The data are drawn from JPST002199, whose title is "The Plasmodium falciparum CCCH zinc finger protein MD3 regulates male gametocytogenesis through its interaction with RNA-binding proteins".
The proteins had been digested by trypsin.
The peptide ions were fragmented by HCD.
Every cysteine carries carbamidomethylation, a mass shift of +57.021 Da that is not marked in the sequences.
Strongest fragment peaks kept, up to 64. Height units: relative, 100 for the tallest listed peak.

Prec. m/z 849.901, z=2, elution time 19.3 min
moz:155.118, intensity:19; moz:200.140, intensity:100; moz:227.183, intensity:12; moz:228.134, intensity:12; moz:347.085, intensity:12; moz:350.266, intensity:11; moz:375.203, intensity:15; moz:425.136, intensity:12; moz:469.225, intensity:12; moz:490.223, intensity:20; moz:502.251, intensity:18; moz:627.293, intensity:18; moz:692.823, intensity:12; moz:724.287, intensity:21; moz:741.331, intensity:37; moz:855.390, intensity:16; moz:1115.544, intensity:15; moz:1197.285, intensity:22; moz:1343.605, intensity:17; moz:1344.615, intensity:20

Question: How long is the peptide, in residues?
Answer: 14 amino acid residues.

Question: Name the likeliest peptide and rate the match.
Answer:
#1 NIQNNNFINHDNNK: 99%

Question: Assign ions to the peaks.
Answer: a2 (200.14), y6 (741.33), y6-NH3 (724.29), y11 isotope (1344.62), y4 (490.22), y5 (627.29), y11 (1343.61), y3 (375.20), y9 (1115.54), b2 (228.13)